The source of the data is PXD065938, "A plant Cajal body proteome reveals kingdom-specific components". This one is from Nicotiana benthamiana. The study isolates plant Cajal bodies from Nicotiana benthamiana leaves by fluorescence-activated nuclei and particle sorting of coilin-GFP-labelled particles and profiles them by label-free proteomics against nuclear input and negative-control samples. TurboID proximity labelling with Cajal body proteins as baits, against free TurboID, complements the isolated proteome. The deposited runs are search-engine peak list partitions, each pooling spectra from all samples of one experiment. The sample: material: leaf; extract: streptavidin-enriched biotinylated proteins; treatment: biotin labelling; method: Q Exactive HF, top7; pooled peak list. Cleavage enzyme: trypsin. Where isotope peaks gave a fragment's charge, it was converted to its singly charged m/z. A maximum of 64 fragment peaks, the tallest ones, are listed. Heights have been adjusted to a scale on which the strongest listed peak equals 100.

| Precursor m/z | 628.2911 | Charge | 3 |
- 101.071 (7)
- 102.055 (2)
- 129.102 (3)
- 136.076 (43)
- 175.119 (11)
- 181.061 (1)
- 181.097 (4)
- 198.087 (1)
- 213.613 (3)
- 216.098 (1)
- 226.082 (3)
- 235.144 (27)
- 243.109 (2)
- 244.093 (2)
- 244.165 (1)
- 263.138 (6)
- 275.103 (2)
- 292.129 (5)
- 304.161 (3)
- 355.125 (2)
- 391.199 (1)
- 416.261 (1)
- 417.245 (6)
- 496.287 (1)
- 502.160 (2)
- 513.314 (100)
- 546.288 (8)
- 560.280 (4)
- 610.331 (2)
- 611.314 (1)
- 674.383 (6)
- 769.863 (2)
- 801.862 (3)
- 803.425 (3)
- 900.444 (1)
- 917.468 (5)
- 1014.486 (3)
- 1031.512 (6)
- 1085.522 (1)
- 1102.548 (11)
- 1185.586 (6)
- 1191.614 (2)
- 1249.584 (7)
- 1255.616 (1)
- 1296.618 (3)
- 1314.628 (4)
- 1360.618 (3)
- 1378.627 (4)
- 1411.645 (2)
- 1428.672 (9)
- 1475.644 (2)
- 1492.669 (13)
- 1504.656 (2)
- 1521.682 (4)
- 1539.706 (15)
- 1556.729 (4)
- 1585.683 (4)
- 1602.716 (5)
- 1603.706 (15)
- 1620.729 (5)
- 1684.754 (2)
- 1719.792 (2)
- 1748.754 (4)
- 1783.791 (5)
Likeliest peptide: VYQNEM[Oxidation]ANNEKELER
Estimated probability: 0.99
Could also be: none
Theoretical neutral mass: 1881.8527 Da | Mass error: -0.6 ppm | Share of listed intensity explained: 60% | Bond coverage: 14 of 14 | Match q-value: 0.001 | Precursor neutral mass: 1881.851 Da | Order not shown by the fragments: none
Annotation:
- 101.071 (7) Imm-Q
- 102.055 (2) Imm-E
- 129.102 (3) ?
- 136.076 (43) Imm-Y
- 175.119 (11) y(1)
- 181.061 (1) ?
- 181.097 (4) ?
- 198.087 (1) ?
- 213.613 (3) ?
- 216.098 (1) int NE-CO
- 226.082 (3) int NE-H2O
- 235.144 (27) a(2)
- 243.109 (2) int QN
- 244.093 (2) int NE
- 244.165 (1) ?
- 263.138 (6) b(2)
- 275.103 (2) ?
- 292.129 (5) int YQ
- 304.161 (3) y(2)
- 355.125 (2) ?
- 391.199 (1) b(3)
- 416.261 (1) ?
- 417.245 (6) y(3)
- 496.287 (1) ?
- 502.160 (2) ?
- 513.314 (100) ?
- 546.288 (8) y(4)
- 560.280 (4) ?
- 610.331 (2) ?
- 611.314 (1) ?
- 674.383 (6) y(5)
- 769.863 (2) ?
- 801.862 (3) y(13)-H2O^2+
- 803.425 (3) y(6)
- 900.444 (1) y(7)-NH3
- 917.468 (5) y(7)
- 1014.486 (3) y(8)-NH3
- 1031.512 (6) y(8)
- 1085.522 (1) y(9)-NH3
- 1102.548 (11) y(9)
- 1185.586 (6) y(10)-CH4SO
- 1191.614 (2) ?
- 1249.584 (7) y(10)
- 1255.616 (1) ?
- 1296.618 (3) ?
- 1314.628 (4) y(11)-CH4SO
- 1360.618 (3) y(11)-H2O
- 1378.627 (4) y(11)
- 1411.645 (2) ?
- 1428.672 (9) y(12)-CH4SO
- 1475.644 (2) y(12)-NH3
- 1492.669 (13) y(12)
- 1504.656 (2) ?
- 1521.682 (4) ?
- 1539.706 (15) ?
- 1556.729 (4) y(13)-CH4SO
- 1585.683 (4) ?
- 1602.716 (5) y(13)-H2O
- 1603.706 (15) y(13)-NH3
- 1620.729 (5) y(13)
- 1684.754 (2) ?
- 1719.792 (2) y(14)-CH4SO
- 1748.754 (4) ?
- 1783.791 (5) y(14)